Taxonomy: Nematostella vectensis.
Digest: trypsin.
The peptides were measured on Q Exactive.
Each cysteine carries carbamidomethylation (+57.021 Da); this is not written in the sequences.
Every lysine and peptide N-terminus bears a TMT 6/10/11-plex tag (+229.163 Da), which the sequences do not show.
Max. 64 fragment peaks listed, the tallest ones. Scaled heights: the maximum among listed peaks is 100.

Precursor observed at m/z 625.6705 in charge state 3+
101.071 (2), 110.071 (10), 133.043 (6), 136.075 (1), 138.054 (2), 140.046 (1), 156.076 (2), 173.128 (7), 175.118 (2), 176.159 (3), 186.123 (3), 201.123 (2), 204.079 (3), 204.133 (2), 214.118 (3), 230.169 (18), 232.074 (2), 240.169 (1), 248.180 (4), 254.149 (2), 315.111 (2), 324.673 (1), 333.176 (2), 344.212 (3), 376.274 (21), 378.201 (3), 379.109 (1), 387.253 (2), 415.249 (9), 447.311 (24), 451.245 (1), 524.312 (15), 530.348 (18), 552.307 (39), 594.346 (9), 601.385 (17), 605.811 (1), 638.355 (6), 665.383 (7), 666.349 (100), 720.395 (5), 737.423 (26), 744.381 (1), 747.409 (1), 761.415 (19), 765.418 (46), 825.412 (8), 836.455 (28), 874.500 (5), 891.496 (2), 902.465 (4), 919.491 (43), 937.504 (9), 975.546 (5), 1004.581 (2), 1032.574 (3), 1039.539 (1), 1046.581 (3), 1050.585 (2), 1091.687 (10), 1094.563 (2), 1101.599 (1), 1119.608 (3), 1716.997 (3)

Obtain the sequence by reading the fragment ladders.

The precursor appears at m/z 625.6705 with charge 3+; its neutral mass is 1873.990 Da.

y ions: C-terminus first, starting mass water plus a proton (19.018):
y1 376.274: +357.256 = K(+229.16)
y2 447.311: +71.037 = A
y3 594.346: +147.035 = M(+15.99)
y4 665.383: +71.037 = A
y5 825.412: +160.029 = C(+57.02)
y7 1039.539: +214.127 = possibly L/I + T (order not shown)
Difference between MH+ and the last y ion: 835.46 = a gap, left open

b ions in order from the N-terminus, measured from a proton (1.007):
b1 344.212: +343.205 = N with the terminal +229.16
b2 415.249: +71.037 = A
b3 552.307: +137.058 = H
b4 666.349: +114.042 = N
b5 765.418: +99.069 = V
b6 836.455: +71.037 = A
b7 937.504: +101.049 = T
b8 1050.585: +113.081 = L/I

Peptide match NAHNVATLCAM[Oxidation]AK; calc. mass 1873.991 Da. Caveat: nothing in these steps tells L from I.

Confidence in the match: confident
Annotation:
m/z 110.07: imm(H)
m/z 133.04: imm(C(cam))
m/z 186.12: int NV-CO
m/z 204.08: int CA-CO
m/z 214.12: int NV
m/z 230.17: whole tag
m/z 232.07: int CA
m/z 324.67: b4-H2O++
m/z 344.21: b1
m/z 376.27: y1
m/z 379.11: int CAM[Oxidation]
m/z 387.25: a2
m/z 415.25: b2
m/z 447.31: y2
m/z 524.31: a3
m/z 530.35: y3-CH4SO
m/z 552.31: b3
m/z 594.35: y3
m/z 601.39: y4-CH4SO
m/z 605.81: b9++
m/z 638.36: a4
m/z 665.38: y4
m/z 666.35: b4
m/z 737.42: a5
m/z 747.41: b5-H2O
m/z 761.42: y5-CH4SO
m/z 765.42: b5
m/z 825.41: y5
m/z 836.46: b6
m/z 874.50: y6-CH4SO
m/z 919.49: b7-H2O
m/z 937.50: b7
m/z 975.55: y7-CH4SO
m/z 1032.57: b8-H2O
m/z 1039.54: y7
m/z 1046.58: y8-CH4SO
m/z 1050.59: b8